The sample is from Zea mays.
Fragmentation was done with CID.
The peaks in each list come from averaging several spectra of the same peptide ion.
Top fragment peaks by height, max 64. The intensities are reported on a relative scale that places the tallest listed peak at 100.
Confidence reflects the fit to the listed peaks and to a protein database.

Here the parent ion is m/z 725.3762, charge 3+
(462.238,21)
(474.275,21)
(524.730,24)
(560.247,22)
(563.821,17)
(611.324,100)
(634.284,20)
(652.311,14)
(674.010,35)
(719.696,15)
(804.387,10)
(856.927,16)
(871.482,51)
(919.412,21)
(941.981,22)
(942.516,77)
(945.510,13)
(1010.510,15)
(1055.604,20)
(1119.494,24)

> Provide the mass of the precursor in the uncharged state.
Subtract 1.00728 from the m/z and multiply the result by 3: 2173.107 Da.

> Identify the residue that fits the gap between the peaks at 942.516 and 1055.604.
The gap equals 113.088 and corresponds to leucine or isoleucine (L/I), which has a residue mass of 113.084.

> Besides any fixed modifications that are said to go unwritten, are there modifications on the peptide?
Nope.

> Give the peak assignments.
462.238 [b5]; 474.275 [y3]; 524.730 [b11++]; 560.247 [b12++]; 563.821 [y9++]; 634.284 [b7]; 652.311 [b14++]; 674.010 [y18+++]; 719.696 [prec-NH3+++]; 804.387 [b9]; 856.927 [y15++]; 871.482 [y6]; 919.412 [b10]; 941.981 [y17++]; 942.516 [y7]; 1010.510 [y18++]; 1055.604 [y8]; 1119.494 [b12]

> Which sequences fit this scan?
GPHGIGDLGDEALAFLHWLR (secure, 99%)